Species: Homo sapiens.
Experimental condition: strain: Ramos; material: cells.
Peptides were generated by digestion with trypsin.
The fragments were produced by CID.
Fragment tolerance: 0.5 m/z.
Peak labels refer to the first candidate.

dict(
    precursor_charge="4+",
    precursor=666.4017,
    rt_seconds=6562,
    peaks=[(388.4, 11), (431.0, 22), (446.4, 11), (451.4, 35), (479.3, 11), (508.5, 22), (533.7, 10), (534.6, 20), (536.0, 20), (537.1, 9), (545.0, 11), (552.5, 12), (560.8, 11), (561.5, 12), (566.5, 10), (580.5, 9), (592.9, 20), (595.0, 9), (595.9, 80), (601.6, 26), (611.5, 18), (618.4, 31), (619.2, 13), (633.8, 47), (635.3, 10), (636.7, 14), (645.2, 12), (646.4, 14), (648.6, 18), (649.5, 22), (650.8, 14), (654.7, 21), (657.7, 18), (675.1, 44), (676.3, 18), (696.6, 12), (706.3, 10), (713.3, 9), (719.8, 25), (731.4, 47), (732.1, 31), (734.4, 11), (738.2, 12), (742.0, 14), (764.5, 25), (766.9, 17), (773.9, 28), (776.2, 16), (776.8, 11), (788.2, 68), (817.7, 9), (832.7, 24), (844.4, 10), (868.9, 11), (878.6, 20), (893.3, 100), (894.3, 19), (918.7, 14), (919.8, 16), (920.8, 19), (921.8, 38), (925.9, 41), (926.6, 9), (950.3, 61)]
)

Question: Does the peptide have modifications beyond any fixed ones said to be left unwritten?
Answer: Yes, the peptide is modified: a TMTpro tag on K2 and a TMTpro tag on K15.

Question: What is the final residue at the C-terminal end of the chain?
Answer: R = arginine.

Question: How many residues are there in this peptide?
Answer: Length: 18 residues.

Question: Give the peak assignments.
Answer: 675.1 = y_9++ | 731.4 = y_10++ +L | 788.2 = y_11++ +I | 893.3 = y_13++ +PL | 595.9 = y_13+++ | 950.3 = y_14++ +N | 633.8 = y_14+++ | 534.6 = b_2 +TK(tmtpro) | 764.5 = b_4 +TE | 878.6 = b_5 +N | 545.0 = b_7++ +PL | 601.6 = b_8++ +I | 618.4 = y_8++ or b_3-NH3

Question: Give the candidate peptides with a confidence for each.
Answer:
- TK(tmtpro)TENPLILIDEVDK(tmtpro)IGR: firm, 99%

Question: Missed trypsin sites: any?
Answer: 2 skipped, after K2 and K15.